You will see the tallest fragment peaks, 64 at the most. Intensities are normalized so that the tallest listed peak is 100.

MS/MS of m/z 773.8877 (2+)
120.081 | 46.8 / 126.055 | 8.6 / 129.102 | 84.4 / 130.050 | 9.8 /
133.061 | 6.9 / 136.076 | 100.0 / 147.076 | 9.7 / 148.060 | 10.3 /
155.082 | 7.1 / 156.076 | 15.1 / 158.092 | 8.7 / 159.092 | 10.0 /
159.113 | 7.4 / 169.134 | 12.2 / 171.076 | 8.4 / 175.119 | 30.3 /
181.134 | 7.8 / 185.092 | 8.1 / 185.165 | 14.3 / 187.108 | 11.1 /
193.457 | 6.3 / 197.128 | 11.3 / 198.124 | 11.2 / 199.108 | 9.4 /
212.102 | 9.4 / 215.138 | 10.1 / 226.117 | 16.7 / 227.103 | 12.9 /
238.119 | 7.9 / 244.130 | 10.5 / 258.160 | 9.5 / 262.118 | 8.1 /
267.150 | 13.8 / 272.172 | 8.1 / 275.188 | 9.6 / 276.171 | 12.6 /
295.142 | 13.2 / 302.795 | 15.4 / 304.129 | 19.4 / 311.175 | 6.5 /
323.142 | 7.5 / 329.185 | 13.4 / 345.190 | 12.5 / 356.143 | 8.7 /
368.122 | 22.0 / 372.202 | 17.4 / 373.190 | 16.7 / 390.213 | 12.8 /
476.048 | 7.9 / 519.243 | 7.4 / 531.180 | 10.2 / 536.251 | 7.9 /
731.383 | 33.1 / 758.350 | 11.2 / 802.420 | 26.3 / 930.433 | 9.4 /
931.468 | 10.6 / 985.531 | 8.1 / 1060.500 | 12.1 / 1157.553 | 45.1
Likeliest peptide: KFNPEEAPSGMLAR
Confidence: 0.70
Competing matches: KFNPEEAPSGMIAR (0.30)
Observed mass: 1545.761 Da
Identified fragments (first sequence): {"120.08": "imm. F", "1157.55": "y11", "731.38": "y7", "175.12": "y1", "802.42": "y8", "372.20": "b3-H2O", "373.19": "b3-NH3", "390.21": "b3", "276.17": "b2", "1060.50": "y10", "931.47": "y9", "258.16": "b2-H2O", "356.14": "int(PEE)", "158.09": "y1-NH3"}

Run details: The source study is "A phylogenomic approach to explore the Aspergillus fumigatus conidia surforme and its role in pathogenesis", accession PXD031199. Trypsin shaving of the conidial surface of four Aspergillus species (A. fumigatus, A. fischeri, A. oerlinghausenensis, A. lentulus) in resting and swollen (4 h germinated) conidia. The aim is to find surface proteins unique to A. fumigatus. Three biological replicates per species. The sample: material: conidial surface peptides (trypsin shaving); medium: potato dextrose agar. Peptides were generated by digestion with trypsin. Instrument | Q Exactive HF.